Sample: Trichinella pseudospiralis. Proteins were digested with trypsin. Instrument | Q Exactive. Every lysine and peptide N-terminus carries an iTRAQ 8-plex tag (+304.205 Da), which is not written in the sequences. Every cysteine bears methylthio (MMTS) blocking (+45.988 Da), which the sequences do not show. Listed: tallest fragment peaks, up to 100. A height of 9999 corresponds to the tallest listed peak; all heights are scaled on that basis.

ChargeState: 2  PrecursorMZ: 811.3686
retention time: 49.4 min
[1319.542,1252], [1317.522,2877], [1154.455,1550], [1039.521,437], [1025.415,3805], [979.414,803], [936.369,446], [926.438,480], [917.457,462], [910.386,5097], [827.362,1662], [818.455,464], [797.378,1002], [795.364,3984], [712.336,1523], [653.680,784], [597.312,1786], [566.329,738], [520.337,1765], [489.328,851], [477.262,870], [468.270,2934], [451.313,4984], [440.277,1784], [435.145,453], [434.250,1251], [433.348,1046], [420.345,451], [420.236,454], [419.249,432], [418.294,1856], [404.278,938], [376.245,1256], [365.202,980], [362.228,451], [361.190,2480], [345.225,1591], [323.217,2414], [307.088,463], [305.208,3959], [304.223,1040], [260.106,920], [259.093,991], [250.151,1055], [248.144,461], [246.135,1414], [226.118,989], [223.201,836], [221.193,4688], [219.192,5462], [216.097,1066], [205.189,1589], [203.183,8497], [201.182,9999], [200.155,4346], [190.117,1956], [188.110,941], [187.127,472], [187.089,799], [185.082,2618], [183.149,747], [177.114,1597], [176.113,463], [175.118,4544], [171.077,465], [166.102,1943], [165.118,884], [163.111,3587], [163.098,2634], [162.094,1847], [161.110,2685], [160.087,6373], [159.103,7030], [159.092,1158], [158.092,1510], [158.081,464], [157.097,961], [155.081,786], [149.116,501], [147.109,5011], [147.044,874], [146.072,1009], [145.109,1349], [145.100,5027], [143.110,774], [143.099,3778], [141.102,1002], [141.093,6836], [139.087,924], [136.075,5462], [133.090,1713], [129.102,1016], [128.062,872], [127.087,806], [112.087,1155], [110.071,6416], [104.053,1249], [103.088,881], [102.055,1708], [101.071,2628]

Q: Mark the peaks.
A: imm. Q 101.071, imm. E 102.055, imm. M 104.053, imm. R-NH3 112.087, imm. Y 136.075, y1-NH3 158.092, y1 175.118, intact tag 305.208, y2-NH3 307.088, y3-NH3 435.145, a1 440.277, b1 468.270, b2 597.312, b3 712.336, y6 795.364, b4 827.362, y7 910.386, b5 926.438, y8 1025.415, b6 1039.521, y9 1154.455

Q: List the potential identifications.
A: YEN(+0.98)DVLMQCR (prob. 0.99)

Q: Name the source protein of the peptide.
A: Peptidase S1 domain-containing protein (T4E_3930, A0A0V0YLJ7), residues 386 to 395; it is shared, with other genes numbering 4.

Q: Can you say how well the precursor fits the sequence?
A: Error -1.6 ppm vs. calculated m/z 811.3699.